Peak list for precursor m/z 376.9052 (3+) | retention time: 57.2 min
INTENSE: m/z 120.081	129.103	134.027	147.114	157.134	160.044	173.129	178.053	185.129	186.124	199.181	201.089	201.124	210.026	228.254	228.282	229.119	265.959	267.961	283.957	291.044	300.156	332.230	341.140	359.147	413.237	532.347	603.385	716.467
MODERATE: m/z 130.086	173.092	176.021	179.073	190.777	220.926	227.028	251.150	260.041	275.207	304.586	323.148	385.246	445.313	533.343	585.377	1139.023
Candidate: VEALIASIGKK
Assignment confidence: 99%
Elemental formula: C51H93N13O15
Calculated mass: 1127.6914 Da
Precursor error: +2.1 ppm
Matched intensity: 42%
Cleavages seen: 9 of 10
Neutral mass: 1127.694 Da
Assignments: {"y1": 147.114, "y2": 275.207, "y3": 332.230, "y4": 445.313, "y5": 532.347, "y6": 603.385, "y7": 716.467, "b2": 229.119, "b3": 300.156, "b4": 413.237, "y1-H2O": 129.103, "y1-NH3": 130.086, "y6-H2O": 585.377, "a2": 201.124, "a4": 385.246}

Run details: Sample origin: Temnothorax nylanderi. The study asks how the cestode Anomotaenia brevis changes its ant intermediate host Temnothorax nylanderi, which lives longer and changes behaviour and colour when infected. Haemolymph proteomes of infected ants and uninfected ants were compared to find parasite-secreted proteins and shifts in host proteins. Enzyme: trypsin. Recorded with HCD fragmentation (instrument: Q Exactive HF).